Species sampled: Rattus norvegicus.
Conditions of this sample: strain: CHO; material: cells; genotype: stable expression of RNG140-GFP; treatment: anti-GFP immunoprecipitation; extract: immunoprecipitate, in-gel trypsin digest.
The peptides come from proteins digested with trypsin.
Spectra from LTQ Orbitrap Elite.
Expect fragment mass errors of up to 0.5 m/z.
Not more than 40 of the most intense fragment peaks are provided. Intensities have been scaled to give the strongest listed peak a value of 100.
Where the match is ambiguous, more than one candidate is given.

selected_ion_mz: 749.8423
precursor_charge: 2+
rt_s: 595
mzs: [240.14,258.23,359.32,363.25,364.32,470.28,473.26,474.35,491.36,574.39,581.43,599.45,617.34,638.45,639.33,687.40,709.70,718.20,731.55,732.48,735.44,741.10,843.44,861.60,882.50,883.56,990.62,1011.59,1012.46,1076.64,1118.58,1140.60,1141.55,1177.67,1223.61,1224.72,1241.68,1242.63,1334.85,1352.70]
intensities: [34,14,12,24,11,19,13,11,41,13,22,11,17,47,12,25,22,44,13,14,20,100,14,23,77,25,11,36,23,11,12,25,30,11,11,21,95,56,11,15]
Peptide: EKTEEMLM[Oxidation]QSEK
How sure: highly likely, 90%
Could also be: EKTEEM[Oxidation]LMQSEK - less likely, 5%
Same sequence; the site is what is uncertain.
Mods: oxidation on M8 | Calculated monoisotopic mass: 1497.6691 Da | Precursor error: +0.6 ppm | Explained intensity: 73% | Protein match: Caprin family member 2 (Caprin2, A0ABK0M449) | Position in protein: 334-345 | Taxon: Rattus norvegicus | Neutral mass: 1497.670 Da
Labelled peaks, taking the likeliest candidate: b2-H2O = 240.14, b2 = 258.23, b3 = 359.32, y3 = 363.25, b4-H2O = 470.28, y4-H2O = 473.26, y4 = 491.36, b5-H2O = 599.45, b5 = 617.34, y5 = 638.45, y5 M+1 = 639.33, prec-H2O++ = 741.10, b7-H2O = 843.44, b7 = 861.60, y7 = 882.50, y7 M+1 = 883.56, b8-H2O = 990.62, y8 = 1011.59, y8 M+1 = 1012.46, b9-H2O = 1118.58, y9 = 1140.60, b10 = 1223.61, y10 = 1241.68, y10 M+1 = 1242.63, b11 = 1352.70